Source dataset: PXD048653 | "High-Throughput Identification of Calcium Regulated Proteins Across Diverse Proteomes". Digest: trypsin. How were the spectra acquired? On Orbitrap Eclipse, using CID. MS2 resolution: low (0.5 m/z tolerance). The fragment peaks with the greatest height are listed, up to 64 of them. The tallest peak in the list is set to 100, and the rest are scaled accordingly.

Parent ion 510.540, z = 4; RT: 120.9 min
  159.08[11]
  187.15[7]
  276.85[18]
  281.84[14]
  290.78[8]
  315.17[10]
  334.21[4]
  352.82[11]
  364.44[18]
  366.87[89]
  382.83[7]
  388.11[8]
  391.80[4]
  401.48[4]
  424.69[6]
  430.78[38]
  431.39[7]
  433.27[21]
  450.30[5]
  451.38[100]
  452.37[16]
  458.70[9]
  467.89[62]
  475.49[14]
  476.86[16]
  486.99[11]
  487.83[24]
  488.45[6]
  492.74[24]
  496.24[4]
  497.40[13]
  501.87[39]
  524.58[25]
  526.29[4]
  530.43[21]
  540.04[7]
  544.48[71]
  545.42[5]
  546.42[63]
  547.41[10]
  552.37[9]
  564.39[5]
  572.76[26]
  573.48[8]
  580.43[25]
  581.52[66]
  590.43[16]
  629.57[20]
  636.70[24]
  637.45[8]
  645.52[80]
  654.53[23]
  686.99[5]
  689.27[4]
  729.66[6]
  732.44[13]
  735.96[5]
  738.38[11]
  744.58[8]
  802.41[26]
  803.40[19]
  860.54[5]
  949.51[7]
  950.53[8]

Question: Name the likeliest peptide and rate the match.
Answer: {"(tmtpro)-QIWQNLGLDDTK(tmtpro)": "99%"}

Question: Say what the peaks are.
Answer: y1 = 451.38, b3^2+ = 366.87, y9-H2O^2+ = 645.52, b6^2+ = 544.48, y8-H2O^2+ = 581.52, b2 = 546.42, y6-H2O^2+ = 467.89, b4^2+ = 430.78, b7^2+ = 572.76, y9^2+ = 654.53, b1 = 433.27, b8^2+ = 629.57, y2^2+ = 276.85, y1 isotope = 452.37, y6^2+ = 476.86, y8^2+ = 590.43, b3 = 732.44, imm W = 159.08, b2 isotope = 547.41, y2 = 552.37, b10^2+ = 744.58, b9^2+ = 686.99, b4 = 860.54, y3^2+ = 334.21, y4^2+ = 391.80

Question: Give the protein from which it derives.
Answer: Alanine--tRNA ligase, cytoplasmic (AARS1, P49588), residues 154 to 165.

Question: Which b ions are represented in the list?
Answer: b1, b2, b3, b4, b6, b7, b8, b9 and b10.